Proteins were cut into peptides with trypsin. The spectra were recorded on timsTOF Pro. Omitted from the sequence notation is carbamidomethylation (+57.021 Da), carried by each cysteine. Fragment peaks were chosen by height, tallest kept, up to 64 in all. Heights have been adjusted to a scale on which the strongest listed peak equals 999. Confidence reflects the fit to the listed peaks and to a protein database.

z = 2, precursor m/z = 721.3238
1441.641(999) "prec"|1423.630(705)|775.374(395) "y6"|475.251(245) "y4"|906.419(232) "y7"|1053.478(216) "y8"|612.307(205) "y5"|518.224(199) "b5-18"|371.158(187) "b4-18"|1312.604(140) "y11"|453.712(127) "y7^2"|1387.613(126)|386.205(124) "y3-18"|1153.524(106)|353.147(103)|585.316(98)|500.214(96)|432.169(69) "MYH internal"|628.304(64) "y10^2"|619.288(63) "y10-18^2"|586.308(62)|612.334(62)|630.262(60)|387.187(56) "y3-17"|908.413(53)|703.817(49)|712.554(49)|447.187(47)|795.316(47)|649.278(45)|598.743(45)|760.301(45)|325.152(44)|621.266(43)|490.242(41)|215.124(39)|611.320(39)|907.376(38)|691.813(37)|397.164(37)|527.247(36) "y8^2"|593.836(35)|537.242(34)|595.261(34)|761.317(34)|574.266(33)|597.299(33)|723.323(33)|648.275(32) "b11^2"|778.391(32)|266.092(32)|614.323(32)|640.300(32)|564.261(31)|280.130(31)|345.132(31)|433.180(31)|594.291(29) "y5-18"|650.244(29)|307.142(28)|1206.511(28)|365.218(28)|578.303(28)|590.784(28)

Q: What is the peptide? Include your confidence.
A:
1. EGTTFMYHAQEK, confident

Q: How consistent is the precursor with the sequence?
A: Calculated m/z 721.3245 implies an error of -0.9 ppm.